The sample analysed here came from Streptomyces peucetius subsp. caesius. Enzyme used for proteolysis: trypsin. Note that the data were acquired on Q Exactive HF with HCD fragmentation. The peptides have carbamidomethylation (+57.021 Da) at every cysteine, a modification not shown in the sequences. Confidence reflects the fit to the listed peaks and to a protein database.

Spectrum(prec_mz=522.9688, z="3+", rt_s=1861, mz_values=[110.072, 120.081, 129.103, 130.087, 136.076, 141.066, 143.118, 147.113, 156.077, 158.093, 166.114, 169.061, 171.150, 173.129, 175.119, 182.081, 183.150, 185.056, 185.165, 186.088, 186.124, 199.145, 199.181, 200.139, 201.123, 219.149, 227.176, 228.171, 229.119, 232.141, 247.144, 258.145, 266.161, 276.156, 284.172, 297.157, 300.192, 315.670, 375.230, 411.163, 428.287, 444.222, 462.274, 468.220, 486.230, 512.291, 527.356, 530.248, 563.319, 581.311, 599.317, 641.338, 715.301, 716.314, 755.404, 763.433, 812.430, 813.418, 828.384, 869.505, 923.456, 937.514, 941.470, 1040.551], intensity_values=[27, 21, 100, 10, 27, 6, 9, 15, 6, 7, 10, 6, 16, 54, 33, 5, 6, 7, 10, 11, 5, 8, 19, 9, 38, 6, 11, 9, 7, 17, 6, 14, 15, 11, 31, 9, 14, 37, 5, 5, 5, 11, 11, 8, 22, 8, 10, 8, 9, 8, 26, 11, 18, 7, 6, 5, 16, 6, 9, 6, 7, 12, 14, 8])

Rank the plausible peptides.
#1 VKSIVVEGGVISDHK [99%]

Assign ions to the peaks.
147.113 y1; 284.172 y2; 486.230 y4; 599.317 y5; 755.404 y7; 812.430 y8; 941.470 y9; 228.171 b2; 428.287 b4; 527.356 b5; 869.505 b9; 129.103 y1-H2O; 130.087 y1-NH3; 266.161 y2-H2O; 468.220 y4-H2O; 581.311 y5-H2O; 923.456 y9-H2O; 300.192 internal SIV; 110.072 imm. H

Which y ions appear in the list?
y1, y2, y4, y5, y7, y8 and y9.